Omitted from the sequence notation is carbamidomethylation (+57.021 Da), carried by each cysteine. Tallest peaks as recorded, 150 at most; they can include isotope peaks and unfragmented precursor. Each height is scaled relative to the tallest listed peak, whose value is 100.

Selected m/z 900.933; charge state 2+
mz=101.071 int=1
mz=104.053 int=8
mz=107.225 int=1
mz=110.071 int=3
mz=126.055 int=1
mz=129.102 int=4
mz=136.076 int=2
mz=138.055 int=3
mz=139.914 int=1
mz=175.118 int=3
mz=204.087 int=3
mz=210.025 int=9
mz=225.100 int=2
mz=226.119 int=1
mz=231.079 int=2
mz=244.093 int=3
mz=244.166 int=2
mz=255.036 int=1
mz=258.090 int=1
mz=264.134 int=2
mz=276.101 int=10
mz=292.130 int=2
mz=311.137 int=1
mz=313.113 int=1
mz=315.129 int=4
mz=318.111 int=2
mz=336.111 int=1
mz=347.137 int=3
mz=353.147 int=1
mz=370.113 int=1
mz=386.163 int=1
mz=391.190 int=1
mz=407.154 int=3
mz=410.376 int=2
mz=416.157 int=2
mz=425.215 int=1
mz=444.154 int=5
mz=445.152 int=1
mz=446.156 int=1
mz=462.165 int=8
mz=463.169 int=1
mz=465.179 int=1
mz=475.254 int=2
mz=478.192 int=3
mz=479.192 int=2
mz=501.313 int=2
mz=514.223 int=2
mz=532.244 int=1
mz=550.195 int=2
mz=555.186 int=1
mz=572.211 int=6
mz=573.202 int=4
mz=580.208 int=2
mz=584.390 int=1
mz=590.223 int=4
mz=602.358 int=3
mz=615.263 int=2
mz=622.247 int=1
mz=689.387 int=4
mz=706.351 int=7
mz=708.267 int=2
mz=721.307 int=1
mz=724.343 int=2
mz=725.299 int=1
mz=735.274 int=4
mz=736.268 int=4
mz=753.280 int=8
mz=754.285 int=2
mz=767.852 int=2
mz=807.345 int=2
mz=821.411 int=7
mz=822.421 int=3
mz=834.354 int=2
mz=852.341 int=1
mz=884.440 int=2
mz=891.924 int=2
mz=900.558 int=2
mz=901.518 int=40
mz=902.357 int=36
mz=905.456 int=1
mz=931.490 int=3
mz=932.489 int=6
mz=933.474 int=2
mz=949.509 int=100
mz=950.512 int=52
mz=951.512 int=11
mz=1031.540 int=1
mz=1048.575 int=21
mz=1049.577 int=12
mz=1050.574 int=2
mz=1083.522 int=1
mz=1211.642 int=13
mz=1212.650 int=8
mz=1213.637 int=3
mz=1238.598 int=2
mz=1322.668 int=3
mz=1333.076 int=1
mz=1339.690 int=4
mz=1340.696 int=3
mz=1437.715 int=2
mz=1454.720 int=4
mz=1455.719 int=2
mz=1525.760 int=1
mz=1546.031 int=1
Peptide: SGMADQYVPYSTTRPK
Confidence: 0.99
Chemical formula: C78H121N21O26S
Protein match: NADH dehydrogenase [ubiquinone] 1 alpha subcomplex subunit 12 (DPMN_016605, A0A9D4S7C3)
Order not shown by the fragments: S1-M3, P9-Y10, T13-R14, P15-K16
Fragment assignments:
101.071  immonium Q
104.053  immonium M
129.102  y(1)-18
136.076  immonium Y
244.093  internal DQ
244.166  y(2)
258.090  b(3)-18
264.134  internal QY-28
276.101  b(3)
292.130  internal QY
315.129  internal ADQ
318.111  internal MAD
347.137  b(4)
407.154  internal DQY
444.154  b(5)-18
462.165  b(5)
463.169  b(5) isotope
475.254  y(8)(2+)
478.192  internal ADQY
501.313  y(4)
572.211  b(6)-18
573.202  b(6)-17
590.223  b(6)
602.358  y(5)
689.387  y(6)
706.351  internal PYSTTR
735.274  b(7)-18
736.268  b(7)-17
753.280  b(7)
754.285  b(7) isotope
834.354  b(8)-18
852.341  b(8)
891.924  p-18(2+)
931.490  y(8)-18
932.489  y(8)-17
949.509  y(8)
950.512  y(8) isotope
951.512  y(8) 2nd isotope
1031.540  y(9)-17
1048.575  y(9)
1049.577  y(9) isotope
1050.574  y(9) 2nd isotope
1211.642  y(10)
1212.650  y(10) isotope
1322.668  y(11)-17
1339.690  y(11)
1340.696  y(11) isotope
1437.715  y(12)-17
1454.720  y(12)
1455.719  y(12) isotope
1525.760  y(13)

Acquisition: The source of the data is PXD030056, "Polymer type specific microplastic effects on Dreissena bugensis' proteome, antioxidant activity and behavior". Source species: Dreissena rostriformis bugensis. The sample: material: digestive gland. Digestion protease: trypsin. Measured on Q Exactive HF-X.